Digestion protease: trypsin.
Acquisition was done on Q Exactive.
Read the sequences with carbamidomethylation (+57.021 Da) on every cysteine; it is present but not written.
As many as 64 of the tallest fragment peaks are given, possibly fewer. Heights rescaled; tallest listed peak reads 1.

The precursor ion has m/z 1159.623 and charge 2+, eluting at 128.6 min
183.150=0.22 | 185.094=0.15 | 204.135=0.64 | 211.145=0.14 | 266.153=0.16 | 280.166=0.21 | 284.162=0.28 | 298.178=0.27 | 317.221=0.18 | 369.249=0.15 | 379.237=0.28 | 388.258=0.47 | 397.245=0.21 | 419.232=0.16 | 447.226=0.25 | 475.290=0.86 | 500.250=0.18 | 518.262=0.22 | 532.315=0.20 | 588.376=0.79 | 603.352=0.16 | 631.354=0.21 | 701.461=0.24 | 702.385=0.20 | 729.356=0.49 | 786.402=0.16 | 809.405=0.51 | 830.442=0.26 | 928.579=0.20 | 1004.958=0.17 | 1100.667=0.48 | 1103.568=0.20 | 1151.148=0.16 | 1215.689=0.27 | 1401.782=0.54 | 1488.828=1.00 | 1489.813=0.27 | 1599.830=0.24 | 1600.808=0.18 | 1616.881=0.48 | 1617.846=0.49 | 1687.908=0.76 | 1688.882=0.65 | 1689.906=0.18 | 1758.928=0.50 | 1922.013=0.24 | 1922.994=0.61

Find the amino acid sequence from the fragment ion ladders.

The precursor appears at m/z 1159.623 with charge 2+; its neutral mass is 2317.231 Da.

y series, C-terminal residue first, counted from water plus a proton (19.018):
y2 204.135: +185.117 = a mass that would fit G + K
y3 317.221: +113.086 = L/I
y4 388.258: +71.037 = A
y5 475.290: +87.032 = S
y6 588.376: +113.086 = L/I
y7 701.461: +113.085 = L/I
y9 928.579: +227.118 = a mass that would fit L/I + N, or Q + V
y11 1100.667: +172.088 = a mass that would fit A + T
y12 1215.689: +115.022 = D
y13 1401.782: +186.093 = W
y14 1488.828: +87.046 = S
y15 1616.881: +128.053 = Q
y16 1687.908: +71.027 = A
y17 1758.928: +71.020 = A
Subtracting the last y ion from MH+: 559.31 = a gap of unknown composition

From the N-terminus, the b series, with one proton (1.007) as its origin:
b2 211.145: +210.138 = a mass that would fit L/I + P
b3 298.178: +87.033 = S
b4 397.245: +99.067 = V
b6 631.354: +234.109 = a mass that would fit A + Y, or F + S, or H + P
b7 702.385: +71.031 = A
b8 830.442: +128.057 = Q
b10 1103.568: +273.126 = a mass that would fit C(+57.02) + L/I, or S + W

b 397.245 plus y 1758.928 differs from the neutral mass plus two protons by 163.07 = Y

Sequence with mass gaps: {210.138}SVYAAQSWD{172.088}{227.118}LLSAL{185.117}. Leu and Ile weigh the same, so both are written L.

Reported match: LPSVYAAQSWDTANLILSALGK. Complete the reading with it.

210.138: LP, 210.137 by calculation
172.088: TA, 172.085 by calculation
227.118: NL, 227.127 by calculation
185.117: GK, 185.116 by calculation
The peptide's calculated mass is 2317.232 Da.

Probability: 0.99
Interpreted peaks:
183.150: a_2
185.094: internal PS
204.135: y_2
211.145: b_2
266.153: internal PSV-H2O
280.166: b_3-H2O
284.162: internal PSV
298.178: b_3
317.221: y_3
369.249: a_4
379.237: b_4-H2O
388.258: y_4
397.245: b_4
447.226: internal PSVY
475.290: y_5
518.262: internal PSVYA
588.376: y_6
603.352: a_6
631.354: b_6
701.461: y_7
702.385: b_7
830.442: b_8
928.579: y_9
1100.667: y_11
1103.568: b_10
1215.689: y_12
1401.782: y_13
1488.828: y_14
1599.830: y_15-NH3
1616.881: y_15
1687.908: y_16
1758.928: y_17
1922.013: y_18